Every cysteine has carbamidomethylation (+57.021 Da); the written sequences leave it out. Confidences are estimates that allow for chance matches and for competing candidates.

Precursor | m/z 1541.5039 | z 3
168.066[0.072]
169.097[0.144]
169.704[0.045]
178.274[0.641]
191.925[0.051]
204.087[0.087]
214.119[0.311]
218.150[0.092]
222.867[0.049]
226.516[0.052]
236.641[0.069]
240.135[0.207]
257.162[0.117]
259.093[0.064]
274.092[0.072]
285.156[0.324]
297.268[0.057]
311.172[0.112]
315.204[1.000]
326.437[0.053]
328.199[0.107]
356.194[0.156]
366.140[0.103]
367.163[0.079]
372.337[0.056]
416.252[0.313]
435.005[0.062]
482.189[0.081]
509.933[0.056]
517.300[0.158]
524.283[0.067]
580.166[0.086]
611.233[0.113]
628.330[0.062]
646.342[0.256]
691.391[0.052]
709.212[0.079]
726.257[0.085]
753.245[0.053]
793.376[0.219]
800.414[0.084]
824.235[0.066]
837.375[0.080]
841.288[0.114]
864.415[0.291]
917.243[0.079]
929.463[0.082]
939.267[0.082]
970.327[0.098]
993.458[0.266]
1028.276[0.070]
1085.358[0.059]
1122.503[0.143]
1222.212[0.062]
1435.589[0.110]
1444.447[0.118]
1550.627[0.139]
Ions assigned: none
Proposed peptide: no confident match

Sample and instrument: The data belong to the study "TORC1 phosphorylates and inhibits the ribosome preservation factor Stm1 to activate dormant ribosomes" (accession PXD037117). Species listed for the study: Saccharomyces cerevisiae and Homo sapiens. For these measurements the instrument was Orbitrap Fusion Lumos.